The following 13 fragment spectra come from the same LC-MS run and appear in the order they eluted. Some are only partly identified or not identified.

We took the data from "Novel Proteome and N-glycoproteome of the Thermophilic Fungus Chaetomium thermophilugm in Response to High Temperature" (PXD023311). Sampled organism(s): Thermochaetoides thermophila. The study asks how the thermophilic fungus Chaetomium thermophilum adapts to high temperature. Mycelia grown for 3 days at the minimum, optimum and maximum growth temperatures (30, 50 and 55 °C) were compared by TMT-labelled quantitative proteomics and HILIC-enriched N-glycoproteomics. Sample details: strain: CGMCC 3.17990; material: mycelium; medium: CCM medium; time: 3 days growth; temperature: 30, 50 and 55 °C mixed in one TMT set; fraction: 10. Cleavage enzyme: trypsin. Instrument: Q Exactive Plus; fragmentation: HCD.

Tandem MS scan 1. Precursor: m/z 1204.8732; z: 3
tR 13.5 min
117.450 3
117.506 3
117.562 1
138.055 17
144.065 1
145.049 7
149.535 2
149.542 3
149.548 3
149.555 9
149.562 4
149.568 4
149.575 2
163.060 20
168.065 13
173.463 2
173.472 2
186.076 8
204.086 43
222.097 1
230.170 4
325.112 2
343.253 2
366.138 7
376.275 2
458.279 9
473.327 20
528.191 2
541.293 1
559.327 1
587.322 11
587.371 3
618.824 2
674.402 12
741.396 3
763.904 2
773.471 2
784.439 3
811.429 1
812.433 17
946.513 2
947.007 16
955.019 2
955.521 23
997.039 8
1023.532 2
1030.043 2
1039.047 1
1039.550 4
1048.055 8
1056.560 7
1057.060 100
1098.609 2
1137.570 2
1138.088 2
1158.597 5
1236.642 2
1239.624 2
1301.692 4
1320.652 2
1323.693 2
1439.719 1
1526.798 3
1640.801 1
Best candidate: [+229.1629]-LDEPGAPNN[+1702.5813]VSNPK[+229.1629] - fairly confident
Intensity explained: 71%
Residues whose order the peaks leave open: P4-G5, P7-N8
Annotated peaks: ox HexNAc fragment at 138.055 | ox HexNAc fragment at 144.065 | ox HexNAc-2H2O at 168.065 | ox HexNAc-H2O at 186.076 | ox HexNAc at 204.086 | whole tag at 230.170 | b1 at 343.253 | ox HexHexNAc at 366.138 | y1 at 376.275 | b2 at 458.279 | y2 at 473.327 | ox Hex2HexNAc at 528.191 | y8-NH3²⁺ at 541.293 | a3 at 559.327 | b3 at 587.322 | y3 at 587.371 | y4 at 674.402 | b5 at 741.396 | y5 at 773.471 | a6 at 784.439 | b6 at 812.433 | Y0²⁺ at 955.521 | b8 at 1023.532 | Y1²⁺ at 1057.060 | y8 at 1098.609 | b9 at 1137.570 | Y2²⁺ at 1158.597 | b10 at 1236.642 | Y3²⁺ at 1239.624 | Y4²⁺ at 1320.652

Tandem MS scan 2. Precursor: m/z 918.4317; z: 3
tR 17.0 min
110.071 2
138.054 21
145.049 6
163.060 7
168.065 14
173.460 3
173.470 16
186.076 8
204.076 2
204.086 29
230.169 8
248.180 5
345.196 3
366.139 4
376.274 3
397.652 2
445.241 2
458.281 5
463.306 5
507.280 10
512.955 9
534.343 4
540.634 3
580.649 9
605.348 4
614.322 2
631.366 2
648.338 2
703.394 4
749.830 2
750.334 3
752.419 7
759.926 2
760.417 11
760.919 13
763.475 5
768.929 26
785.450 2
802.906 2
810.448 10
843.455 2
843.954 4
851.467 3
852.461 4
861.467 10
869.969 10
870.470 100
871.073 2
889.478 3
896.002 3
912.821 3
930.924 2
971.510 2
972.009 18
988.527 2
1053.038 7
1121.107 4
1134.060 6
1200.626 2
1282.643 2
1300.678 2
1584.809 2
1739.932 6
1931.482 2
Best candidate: [+229.1629]-DIFFHN[+1216.4229]ASK[+229.1629] - fairly confident
Intensity explained: 65%
Residues whose order the peaks leave open: none
Annotated peaks: imm. H at 110.071 | ox HexNAc fragment at 138.054 | ox HexNAc-2H2O at 168.065 | ox HexNAc-H2O at 186.076 | ox HexNAc at 204.086 | whole tag at 230.169 | b1 at 345.196 | ox HexHexNAc at 366.139 | y1 at 376.274 | b5²⁺ at 445.241 | b2 at 458.281 | y2 at 463.306 | Y0³⁺ at 512.955 | y3 at 534.343 | Y1³⁺ at 580.649 | b3 at 605.348 | y4-NH3 at 631.366 | Y2³⁺ at 648.338 | b4 at 752.419 | Y0²⁺ at 768.929 | y5 at 785.450 | Y1²⁺ at 870.470 | b5 at 889.478 | Y2²⁺ at 972.009 | Y3²⁺ at 1053.038 | Y4²⁺ at 1134.060 | Y1 at 1739.932

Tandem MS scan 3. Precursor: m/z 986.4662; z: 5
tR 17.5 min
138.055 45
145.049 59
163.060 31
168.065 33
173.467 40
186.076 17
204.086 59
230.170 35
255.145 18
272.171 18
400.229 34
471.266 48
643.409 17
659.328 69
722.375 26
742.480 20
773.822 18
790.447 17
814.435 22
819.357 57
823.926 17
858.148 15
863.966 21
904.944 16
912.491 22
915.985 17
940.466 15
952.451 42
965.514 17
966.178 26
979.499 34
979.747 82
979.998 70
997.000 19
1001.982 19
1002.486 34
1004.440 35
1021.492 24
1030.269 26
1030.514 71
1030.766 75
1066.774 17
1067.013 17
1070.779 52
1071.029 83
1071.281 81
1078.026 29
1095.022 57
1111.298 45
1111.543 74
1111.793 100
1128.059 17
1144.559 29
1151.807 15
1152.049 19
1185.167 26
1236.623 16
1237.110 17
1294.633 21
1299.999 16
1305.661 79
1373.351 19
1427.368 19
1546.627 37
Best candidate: unknown

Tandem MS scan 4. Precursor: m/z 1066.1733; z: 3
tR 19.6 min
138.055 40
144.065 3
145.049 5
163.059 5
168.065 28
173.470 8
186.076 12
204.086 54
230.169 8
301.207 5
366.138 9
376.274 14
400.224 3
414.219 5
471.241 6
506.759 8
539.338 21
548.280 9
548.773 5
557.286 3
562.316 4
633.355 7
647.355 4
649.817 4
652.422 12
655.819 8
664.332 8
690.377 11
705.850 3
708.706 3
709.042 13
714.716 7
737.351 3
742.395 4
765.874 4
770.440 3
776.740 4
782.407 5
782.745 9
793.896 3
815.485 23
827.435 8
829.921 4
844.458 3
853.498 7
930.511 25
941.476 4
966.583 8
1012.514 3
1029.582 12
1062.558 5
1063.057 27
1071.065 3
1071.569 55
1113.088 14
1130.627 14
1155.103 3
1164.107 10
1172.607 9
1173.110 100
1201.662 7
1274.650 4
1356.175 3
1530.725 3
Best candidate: [+229.1629]-AFGGAGHN[+1054.3700]ATVDYLYK[+229.1629] - fairly confident
Intensity explained: 77%
Residues whose order the peaks leave open: F2-G4
Annotated peaks: ox HexNAc fragment at 138.055 | ox HexNAc fragment at 144.065 | ox HexNAc-2H2O at 168.065 | ox HexNAc-H2O at 186.076 | ox HexNAc at 204.086 | whole tag at 230.169 | b1 at 301.207 | ox HexHexNAc at 366.138 | y1 at 376.274 | b7²⁺ at 414.219 | b8²⁺ at 471.241 | b9²⁺ at 506.759 | y2 at 539.338 | b10-H2O²⁺ at 548.280 | b10-NH3²⁺ at 548.773 | b10²⁺ at 557.286 | b4 at 562.316 | b5 at 633.355 | y3 at 652.422 | b12-NH3²⁺ at 655.819 | b12²⁺ at 664.332 | b6 at 690.377 | Y0³⁺ at 714.716 | b13-NH3²⁺ at 737.351 | y12-NH3²⁺ at 782.407 | b14-NH3²⁺ at 793.896 | y4 at 815.485 | b7 at 827.435 | y5 at 930.511 | b8 at 941.476 | b9 at 1012.514 | y6 at 1029.582 | Y0²⁺ at 1071.569 | y7 at 1130.627 | Y1²⁺ at 1173.110 | y8 at 1201.662 | Y2²⁺ at 1274.650

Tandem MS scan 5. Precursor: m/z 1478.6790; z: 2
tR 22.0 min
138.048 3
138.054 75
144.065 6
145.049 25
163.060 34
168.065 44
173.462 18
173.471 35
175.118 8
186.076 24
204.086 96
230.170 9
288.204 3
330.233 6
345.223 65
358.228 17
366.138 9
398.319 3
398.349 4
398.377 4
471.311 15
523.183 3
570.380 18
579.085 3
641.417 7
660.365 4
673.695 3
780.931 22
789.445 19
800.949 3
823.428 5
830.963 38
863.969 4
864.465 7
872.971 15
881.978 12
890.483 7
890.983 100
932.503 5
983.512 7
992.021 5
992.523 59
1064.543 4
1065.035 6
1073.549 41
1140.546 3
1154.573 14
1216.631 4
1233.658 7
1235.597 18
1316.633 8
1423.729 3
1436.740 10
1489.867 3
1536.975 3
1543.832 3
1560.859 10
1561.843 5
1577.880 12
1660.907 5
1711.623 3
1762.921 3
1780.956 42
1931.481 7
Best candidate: [+229.1629]-QLVAN[+1378.4757]YSIDGLR - fairly confident
Intensity explained: 69%
Residues whose order the peaks leave open: S7-D9
Annotated peaks: ox HexNAc fragment at 138.054 | ox HexNAc fragment at 144.065 | ox HexNAc-2H2O at 168.065 | y1 at 175.118 | ox HexNAc-H2O at 186.076 | ox HexNAc at 204.086 | whole tag at 230.170 | y2 at 288.204 | a1 at 330.233 | y3 at 345.223 | b1 at 358.228 | ox HexHexNAc at 366.138 | b2 at 471.311 | b3 at 570.380 | b4 at 641.417 | y6 at 660.365 | Y0²⁺ at 789.445 | y7 at 823.428 | Y1²⁺ at 890.983 | Y2²⁺ at 992.523 | Y3²⁺ at 1073.549 | Y4²⁺ at 1154.573 | b9-NH3 at 1216.631 | b9 at 1233.658 | Y5²⁺ at 1235.597 | Y0 at 1577.880 | Y1 at 1780.956

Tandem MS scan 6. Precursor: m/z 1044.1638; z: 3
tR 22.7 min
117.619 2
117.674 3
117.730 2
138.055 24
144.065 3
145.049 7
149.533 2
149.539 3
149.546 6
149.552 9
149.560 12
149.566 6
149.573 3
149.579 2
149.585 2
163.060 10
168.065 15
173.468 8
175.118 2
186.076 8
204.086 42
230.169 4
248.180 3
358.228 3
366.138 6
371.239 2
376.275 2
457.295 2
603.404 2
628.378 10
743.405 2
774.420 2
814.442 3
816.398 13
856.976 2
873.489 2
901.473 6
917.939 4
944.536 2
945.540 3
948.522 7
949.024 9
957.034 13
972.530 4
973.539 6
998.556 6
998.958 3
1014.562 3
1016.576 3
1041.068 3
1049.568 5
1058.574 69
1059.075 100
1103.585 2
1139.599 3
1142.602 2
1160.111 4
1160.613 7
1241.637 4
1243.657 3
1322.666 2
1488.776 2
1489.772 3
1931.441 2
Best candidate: [+229.1629]-QVN[+1216.4229]VTQLSADGLSPVR isolated at M+1 - fairly confident
Intensity explained: 65%
Residues whose order the peaks leave open: N3-V4, G11-S13, P14-V15
Annotated peaks: ox HexNAc fragment at 138.055 | ox HexNAc fragment at 144.065 | ox HexNAc-2H2O at 168.065 | y1 at 175.118 | ox HexNAc-H2O at 186.076 | ox HexNAc at 204.086 | whole tag at 230.169 | b1 at 358.228 | ox HexHexNAc at 366.138 | y3 at 371.239 | b2 at 457.295 | y6 at 628.378 | y7 at 743.405 | y8 at 814.442 | y9 at 901.473 | Y0²⁺ at 957.034 | y10 at 1014.562 | Y1²⁺ at 1058.574 | Y1²⁺ isotope at 1059.075 | y11 at 1142.602 | Y2²⁺ at 1160.111 | Y2²⁺ isotope at 1160.613 | y12 at 1243.657

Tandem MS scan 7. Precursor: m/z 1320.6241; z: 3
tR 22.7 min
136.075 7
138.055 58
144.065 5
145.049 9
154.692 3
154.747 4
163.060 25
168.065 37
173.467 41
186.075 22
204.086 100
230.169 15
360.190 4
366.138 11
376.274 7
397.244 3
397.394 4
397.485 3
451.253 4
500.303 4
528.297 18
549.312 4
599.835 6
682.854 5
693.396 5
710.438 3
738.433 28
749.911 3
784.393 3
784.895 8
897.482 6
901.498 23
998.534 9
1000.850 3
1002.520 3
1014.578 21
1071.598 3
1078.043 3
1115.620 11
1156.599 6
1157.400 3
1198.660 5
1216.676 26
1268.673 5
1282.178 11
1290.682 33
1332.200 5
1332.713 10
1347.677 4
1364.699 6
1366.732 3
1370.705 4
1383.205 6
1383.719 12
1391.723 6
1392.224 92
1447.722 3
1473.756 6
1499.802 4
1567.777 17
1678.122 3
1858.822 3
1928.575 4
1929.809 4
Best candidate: [+229.1629]-GPGSPIYLTTPGEQSATGFN[+1378.4757]K[+229.1629] isolated at M+1 - fairly confident
Intensity explained: 68%
Residues whose order the peaks leave open: G1-S4, P5-I6, P11-E13, Q14-N20
Annotated peaks: imm. Y at 136.075 | ox HexNAc fragment at 138.055 | ox HexNAc fragment at 144.065 | ox HexNAc-2H2O at 168.065 | ox HexNAc-H2O at 186.075 | ox HexNAc at 204.086 | whole tag at 230.169 | ox HexHexNAc at 366.138 | y1 at 376.274 | a4 at 500.303 | b4 at 528.297 | y11²⁺ at 682.854 | a6 at 710.438 | b6 at 738.433 | b7 at 901.498 | b8 at 1014.578 | b9 at 1115.620 | b10-H2O at 1198.660 | b10 at 1216.676 | Y0²⁺ at 1290.682 | y11-NH3 at 1347.677 | y11 at 1364.699 | Y1²⁺ at 1392.224 | y12-H2O at 1447.722 | b13 at 1499.802

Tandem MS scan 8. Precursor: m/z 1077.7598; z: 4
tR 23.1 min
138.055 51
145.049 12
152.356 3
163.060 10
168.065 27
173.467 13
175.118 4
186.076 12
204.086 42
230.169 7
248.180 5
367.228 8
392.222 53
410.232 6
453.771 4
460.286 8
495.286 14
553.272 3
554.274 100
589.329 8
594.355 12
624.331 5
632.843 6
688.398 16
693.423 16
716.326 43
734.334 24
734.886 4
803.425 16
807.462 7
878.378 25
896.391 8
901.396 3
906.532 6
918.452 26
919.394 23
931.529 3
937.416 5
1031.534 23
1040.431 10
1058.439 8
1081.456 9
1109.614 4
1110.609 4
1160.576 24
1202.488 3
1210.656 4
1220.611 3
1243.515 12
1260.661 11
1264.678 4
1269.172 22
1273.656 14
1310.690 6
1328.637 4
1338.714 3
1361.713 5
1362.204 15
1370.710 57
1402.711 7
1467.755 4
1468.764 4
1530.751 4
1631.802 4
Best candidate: [+229.1629]-HQVVNVTQEIEIDDVEALTR plus an N-glycan near 1769 Da; its composition is open, taking the precursor as the M+2 isotope peak - fairly confident
Annotated peaks: ox HexNAc fragment at 138.055 | ox HexNAc-2H2O at 168.065 | y1 at 175.118 | ox HexNAc-H2O at 186.076 | ox HexNAc at 204.086 | whole tag at 230.169 | b1 at 367.228 | b6²⁺ at 453.771 | y4 at 460.286 | b2 at 495.286 | y5 at 589.329 | b3 at 594.355 | b9-NH3²⁺ at 624.331 | b9²⁺ at 632.843 | y6 at 688.398 | b4 at 693.423 | y7 at 803.425 | b5 at 807.462 | b6 at 906.532 | y8 at 918.452 | y9 at 1031.534 | y10 at 1160.576 | b9 at 1264.678 | Y0²⁺ at 1269.172 | y11 at 1273.656 | Y1²⁺ at 1370.710 | y12 at 1402.711 | y13 at 1530.751 | y14 at 1631.802

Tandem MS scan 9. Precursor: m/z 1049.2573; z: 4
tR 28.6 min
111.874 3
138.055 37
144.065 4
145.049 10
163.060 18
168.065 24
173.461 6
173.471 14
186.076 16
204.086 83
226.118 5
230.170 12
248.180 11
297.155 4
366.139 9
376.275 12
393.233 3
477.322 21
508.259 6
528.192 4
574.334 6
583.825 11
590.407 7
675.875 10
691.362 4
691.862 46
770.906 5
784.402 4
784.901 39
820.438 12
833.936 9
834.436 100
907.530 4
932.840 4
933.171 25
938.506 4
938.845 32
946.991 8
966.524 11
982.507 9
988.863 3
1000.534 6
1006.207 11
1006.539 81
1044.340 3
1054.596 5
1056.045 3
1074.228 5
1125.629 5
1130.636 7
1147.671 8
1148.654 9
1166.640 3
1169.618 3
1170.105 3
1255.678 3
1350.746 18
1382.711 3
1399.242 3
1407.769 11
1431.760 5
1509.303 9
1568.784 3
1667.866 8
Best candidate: [+229.1629]-YDVSK[+229.1629]DTDWVPQAFN[+1378.4757]LTK[+229.1629] isolated at M+1 - fairly confident
Intensity explained: 74%
Residues whose order the peaks leave open: V3-D6, T7-D8, P11-Q12
Annotated peaks: ox HexNAc fragment at 138.055 | ox HexNAc fragment at 144.065 | ox HexNAc-2H2O at 168.065 | ox HexNAc-H2O at 186.076 | ox HexNAc at 204.086 | internal-PQ at 226.118 | whole tag at 230.170 | internal-PQA at 297.155 | ox HexHexNAc at 366.139 | y1 at 376.275 | b1 at 393.233 | y2 at 477.322 | b2 at 508.259 | ox Hex2HexNAc at 528.192 | y8²⁺ at 574.334 | b6²⁺ at 583.825 | y3 at 590.407 | b8²⁺ at 691.862 | b9²⁺ at 784.901 | b10²⁺ at 834.436 | Y0³⁺ at 938.845 | b12²⁺ at 946.991 | b13²⁺ at 982.507 | Y1³⁺ at 1006.539 | b14²⁺ at 1056.045 | Y2³⁺ at 1074.228 | y8-NH3 at 1130.636 | y8 at 1147.671 | b6 at 1166.640 | b8 at 1382.711 | Y0²⁺ at 1407.769 | Y1²⁺ at 1509.303 | b9 at 1568.784 | b10 at 1667.866

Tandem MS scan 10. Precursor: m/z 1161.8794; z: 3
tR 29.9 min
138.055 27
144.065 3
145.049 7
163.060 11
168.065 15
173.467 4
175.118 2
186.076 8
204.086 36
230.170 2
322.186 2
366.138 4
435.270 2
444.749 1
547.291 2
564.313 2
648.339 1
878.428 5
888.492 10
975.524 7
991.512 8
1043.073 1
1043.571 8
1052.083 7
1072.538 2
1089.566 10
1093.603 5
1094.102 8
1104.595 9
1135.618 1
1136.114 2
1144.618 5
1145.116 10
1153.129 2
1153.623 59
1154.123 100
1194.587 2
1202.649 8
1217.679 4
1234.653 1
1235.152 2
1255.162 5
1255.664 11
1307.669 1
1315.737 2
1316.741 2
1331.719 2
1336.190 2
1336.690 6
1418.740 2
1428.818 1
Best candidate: [+229.1629]-N[+1378.4757]TTELILNSPNIEIFR isolated at M+2 - fairly confident
Intensity explained: 77%
Residues whose order the peaks leave open: N1-E4, P10-I12
Annotated peaks: ox HexNAc fragment at 138.055 | ox HexNAc fragment at 144.065 | ox HexNAc-2H2O at 168.065 | y1 at 175.118 | ox HexNAc-H2O at 186.076 | ox HexNAc at 204.086 | whole tag at 230.170 | y2 at 322.186 | ox HexHexNAc at 366.138 | y3 at 435.270 | y7²⁺ at 444.749 | y4-NH3 at 547.291 | y4 at 564.313 | y7 at 888.492 | y8 at 975.524 | Y0²⁺ at 1052.083 | y9-NH3 at 1072.538 | y9 at 1089.566 | Y1²⁺ at 1153.623 | Y1²⁺ isotope at 1154.123 | y10 at 1202.649 | Y2²⁺ at 1255.162 | Y2²⁺ isotope at 1255.664 | y11 at 1315.737 | y11 isotope at 1316.741 | Y3²⁺ at 1336.190 | Y3²⁺ isotope at 1336.690 | y12 at 1428.818

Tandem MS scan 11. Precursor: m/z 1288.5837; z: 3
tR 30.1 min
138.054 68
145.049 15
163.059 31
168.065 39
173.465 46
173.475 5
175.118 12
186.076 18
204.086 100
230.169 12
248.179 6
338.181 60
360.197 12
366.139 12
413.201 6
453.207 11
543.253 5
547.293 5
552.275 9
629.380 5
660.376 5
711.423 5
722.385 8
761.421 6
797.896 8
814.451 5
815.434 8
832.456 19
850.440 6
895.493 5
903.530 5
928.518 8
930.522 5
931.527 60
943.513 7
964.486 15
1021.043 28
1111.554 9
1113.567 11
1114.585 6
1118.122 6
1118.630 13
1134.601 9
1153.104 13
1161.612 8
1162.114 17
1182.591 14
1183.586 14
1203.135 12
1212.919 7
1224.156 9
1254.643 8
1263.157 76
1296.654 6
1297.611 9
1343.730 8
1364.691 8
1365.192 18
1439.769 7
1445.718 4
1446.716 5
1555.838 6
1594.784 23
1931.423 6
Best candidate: [+229.1629]-N[+1540.5285]ITAVPSLDAFNQAVVDYR isolated at M+1 - fairly confident
Intensity explained: 59%
Residues whose order the peaks leave open: N1-A4, P6-L8, A14-V15
Annotated peaks: ox HexNAc fragment at 138.054 | ox HexNAc-2H2O at 168.065 | y1 at 175.118 | ox HexNAc-H2O at 186.076 | ox HexNAc at 204.086 | whole tag at 230.169 | y2 at 338.181 | ox HexHexNAc at 366.139 | internal-PSLD at 413.201 | y3 at 453.207 | y4 at 552.275 | b4 at 629.380 | b5-NH3 at 711.423 | y6 at 722.385 | y14²⁺ at 797.896 | y7 at 850.440 | b7-NH3 at 895.493 | y8 at 964.486 | y9 at 1111.554 | Y0²⁺ at 1161.612 | Y0²⁺ isotope at 1162.114 | y10 at 1182.591 | y10 isotope at 1183.586 | Y1²⁺ at 1263.157 | y11 at 1297.611 | Y2²⁺ at 1364.691 | Y2²⁺ isotope at 1365.192 | Y3²⁺ at 1445.718 | y14 at 1594.784

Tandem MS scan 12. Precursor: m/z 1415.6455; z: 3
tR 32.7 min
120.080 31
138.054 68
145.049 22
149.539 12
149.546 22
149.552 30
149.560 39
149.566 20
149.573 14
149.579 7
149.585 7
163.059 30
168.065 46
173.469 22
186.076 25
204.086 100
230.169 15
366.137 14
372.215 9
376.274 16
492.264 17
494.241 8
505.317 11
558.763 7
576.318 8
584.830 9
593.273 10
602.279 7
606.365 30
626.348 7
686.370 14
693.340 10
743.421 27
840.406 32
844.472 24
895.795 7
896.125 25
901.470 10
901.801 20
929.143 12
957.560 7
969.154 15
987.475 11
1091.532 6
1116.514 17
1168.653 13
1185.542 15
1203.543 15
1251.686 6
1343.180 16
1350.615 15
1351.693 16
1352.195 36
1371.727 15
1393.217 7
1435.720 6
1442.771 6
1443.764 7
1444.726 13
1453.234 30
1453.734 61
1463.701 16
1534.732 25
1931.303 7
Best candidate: [+229.1629]-FDSNFFESFIAPN[+1540.5285]LTHTEK[+229.1629] isolated at M+2 - fairly confident
Intensity explained: 67%
Residues whose order the peaks leave open: F1-D2, S3-N4, P12-N13
Annotated peaks: imm. F at 120.080 | ox HexNAc fragment at 138.054 | ox HexNAc-2H2O at 168.065 | ox HexNAc-H2O at 186.076 | ox HexNAc at 204.086 | whole tag at 230.169 | ox HexHexNAc at 366.137 | y4²⁺ at 372.215 | y1 at 376.274 | b2 at 492.264 | y2 at 505.317 | y8-NH3²⁺ at 576.318 | y8²⁺ at 584.830 | y3 at 606.365 | b4 at 693.340 | y4 at 743.421 | b5 at 840.406 | y5 at 844.472 | Y0³⁺ at 901.470 | Y0³⁺ isotope at 901.801 | y6 at 957.560 | Y1³⁺ at 969.154 | b6 at 987.475 | b7 at 1116.514 | y8 at 1168.653 | b8-H2O at 1185.542 | b8 at 1203.543 | b9 at 1350.615 | Y0²⁺ at 1351.693 | Y0²⁺ isotope at 1352.195 | Y1²⁺ at 1453.234 | Y1²⁺ isotope at 1453.734 | b10 at 1463.701 | b11 at 1534.732

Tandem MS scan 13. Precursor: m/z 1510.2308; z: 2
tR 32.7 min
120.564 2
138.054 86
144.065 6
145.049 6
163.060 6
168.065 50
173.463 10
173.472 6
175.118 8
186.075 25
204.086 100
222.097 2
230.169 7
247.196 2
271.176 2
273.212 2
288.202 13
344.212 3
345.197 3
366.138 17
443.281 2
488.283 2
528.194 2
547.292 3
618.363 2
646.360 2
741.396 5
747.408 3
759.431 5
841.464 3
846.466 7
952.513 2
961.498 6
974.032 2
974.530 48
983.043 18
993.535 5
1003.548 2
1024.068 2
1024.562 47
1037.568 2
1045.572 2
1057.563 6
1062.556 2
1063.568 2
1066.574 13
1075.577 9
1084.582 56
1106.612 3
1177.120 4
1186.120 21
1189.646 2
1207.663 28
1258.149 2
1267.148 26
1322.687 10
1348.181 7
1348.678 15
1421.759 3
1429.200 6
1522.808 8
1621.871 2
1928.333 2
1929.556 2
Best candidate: [+229.1629]-N[+1054.3700]VTVDTLFSGTLAEIR - fairly confident
Intensity explained: 73%
Residues whose order the peaks leave open: G10-L12, A13-E14
Annotated peaks: ox HexNAc fragment at 138.054 | ox HexNAc fragment at 144.065 | ox HexNAc-2H2O at 168.065 | y1 at 175.118 | ox HexNAc-H2O at 186.075 | ox HexNAc at 204.086 | whole tag at 230.169 | y2-NH3 at 271.176 | y2 at 288.202 | b1 at 344.212 | ox HexHexNAc at 366.138 | b2 at 443.281 | y4 at 488.283 | ox Hex2HexNAc at 528.194 | b5-NH3 at 741.396 | y7 at 759.431 | b6-H2O at 841.464 | y8 at 846.466 | Y0²⁺ at 983.043 | y9 at 993.535 | Y1²⁺ at 1084.582 | y10 at 1106.612 | Y2²⁺ at 1186.120 | y11 at 1207.663 | Y3²⁺ at 1267.148 | y12 at 1322.687 | Y4²⁺ at 1348.181 | Y4²⁺ isotope at 1348.678 | y13 at 1421.759 | Y5²⁺ at 1429.200 | y14 at 1522.808 | y15 at 1621.871